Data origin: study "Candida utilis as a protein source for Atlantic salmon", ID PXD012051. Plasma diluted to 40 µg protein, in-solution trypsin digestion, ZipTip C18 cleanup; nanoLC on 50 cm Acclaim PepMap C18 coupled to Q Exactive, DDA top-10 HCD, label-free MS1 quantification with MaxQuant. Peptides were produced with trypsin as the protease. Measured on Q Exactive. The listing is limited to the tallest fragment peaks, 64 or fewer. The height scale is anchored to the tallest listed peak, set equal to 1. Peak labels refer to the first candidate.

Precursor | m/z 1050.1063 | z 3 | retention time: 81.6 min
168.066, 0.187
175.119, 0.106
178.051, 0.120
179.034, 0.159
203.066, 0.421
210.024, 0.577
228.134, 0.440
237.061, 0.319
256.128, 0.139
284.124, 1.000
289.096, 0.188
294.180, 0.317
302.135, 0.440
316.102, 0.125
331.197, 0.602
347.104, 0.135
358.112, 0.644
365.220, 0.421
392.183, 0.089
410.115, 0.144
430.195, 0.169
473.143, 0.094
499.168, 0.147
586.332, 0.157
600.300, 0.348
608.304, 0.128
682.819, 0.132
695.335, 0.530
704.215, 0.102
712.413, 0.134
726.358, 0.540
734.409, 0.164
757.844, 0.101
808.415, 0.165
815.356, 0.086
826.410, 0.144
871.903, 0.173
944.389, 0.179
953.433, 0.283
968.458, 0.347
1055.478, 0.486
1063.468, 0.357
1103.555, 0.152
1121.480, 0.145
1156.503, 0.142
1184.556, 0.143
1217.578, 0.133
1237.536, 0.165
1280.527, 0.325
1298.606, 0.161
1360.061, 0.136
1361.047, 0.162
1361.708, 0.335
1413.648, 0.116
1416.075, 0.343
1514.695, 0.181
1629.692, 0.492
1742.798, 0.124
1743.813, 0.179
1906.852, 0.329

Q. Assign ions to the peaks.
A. y2 = 294.180; y3 = 365.220; y5 = 608.304; y6 = 695.335; y7 = 808.415; y8 = 968.458; y9 = 1055.478; y11 = 1298.606; y12 = 1413.648; y13 = 1514.695; y13^2 = 757.844; y14 = 1629.692; y14^2 = 815.356; y15 = 1742.798; y15^2 = 871.903; y16^2 = 953.433; y18^2 = 1063.468; y20^2 = 1156.503; y23^2 = 1360.061; b2 = 203.066; b3 = 302.135; b4 = 430.195; b3-H2O = 284.124; int VQ = 228.134; int QC[+57.0215] = 289.096; int C[+57.0215]AD = 347.104; int YLD = 392.183; y15+i = 1743.813

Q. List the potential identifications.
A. DSVQC[+57.0215]SC[+57.0215]ADGYYLDTDDKSC[+57.0215]LSNEAFK
Reliability: 0.90

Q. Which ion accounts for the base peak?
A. m/z 284.124 is identified as b3-H2O, representing the first 3 residues (DSV), charge 1+ after loss of water.

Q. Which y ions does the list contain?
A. y2, y3, y5, y6, y7, y8, y9, y11, y12, y13, y14, y15, y16, y18, y20 and y23.

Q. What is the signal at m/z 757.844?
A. mz=757.844; ion=y13^2; description=the last 13 residues (TDDKSCLSNEAFK), charge 2+

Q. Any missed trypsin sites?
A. 1, namely after K18.